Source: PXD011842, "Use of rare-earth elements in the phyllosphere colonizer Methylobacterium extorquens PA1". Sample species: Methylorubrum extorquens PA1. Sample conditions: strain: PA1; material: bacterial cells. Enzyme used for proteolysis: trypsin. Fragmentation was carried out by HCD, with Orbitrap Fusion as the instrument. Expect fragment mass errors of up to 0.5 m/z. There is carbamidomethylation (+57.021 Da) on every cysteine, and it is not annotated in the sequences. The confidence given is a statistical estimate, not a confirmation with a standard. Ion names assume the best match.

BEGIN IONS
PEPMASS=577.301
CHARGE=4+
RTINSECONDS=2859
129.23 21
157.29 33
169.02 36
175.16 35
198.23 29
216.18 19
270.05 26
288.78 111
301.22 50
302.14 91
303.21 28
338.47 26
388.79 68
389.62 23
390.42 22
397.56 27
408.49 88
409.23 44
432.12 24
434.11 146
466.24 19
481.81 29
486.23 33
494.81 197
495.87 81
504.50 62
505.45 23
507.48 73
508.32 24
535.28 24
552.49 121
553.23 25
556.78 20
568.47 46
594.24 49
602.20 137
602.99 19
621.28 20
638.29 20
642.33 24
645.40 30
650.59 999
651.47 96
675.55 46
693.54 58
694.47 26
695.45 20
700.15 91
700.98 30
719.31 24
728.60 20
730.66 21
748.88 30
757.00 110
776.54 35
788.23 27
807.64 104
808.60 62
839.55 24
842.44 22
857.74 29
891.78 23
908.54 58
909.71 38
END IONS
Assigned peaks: {"175.16": "y1", "494.81": "y9++", "552.49": "y10++", "602.20": "y11++", "650.59": "y12++", "434.11": "y12+++", "700.15": "y13++", "757.00": "y14++", "807.64": "y15++", "408.49": "b4", "507.48": "b5", "693.54": "b7", "908.54": "b9", "675.55": "b7-H2O", "776.54": "b8-H2O", "508.32": "b5 isotope", "694.47": "b7 isotope", "909.71": "b9 isotope"}
Match: HGVNVSVTNVPVDGDAAETLRR
ID confidence: confident
Runners-up: none
Modifications: none | Calculated monoisotopic mass: 2305.1775 Da | Cleavages seen: 10 of 21 | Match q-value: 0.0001 | Measured neutral mass: 2305.175 Da | Stretches of unproven order: H1-N4, S6-V7, G14-R21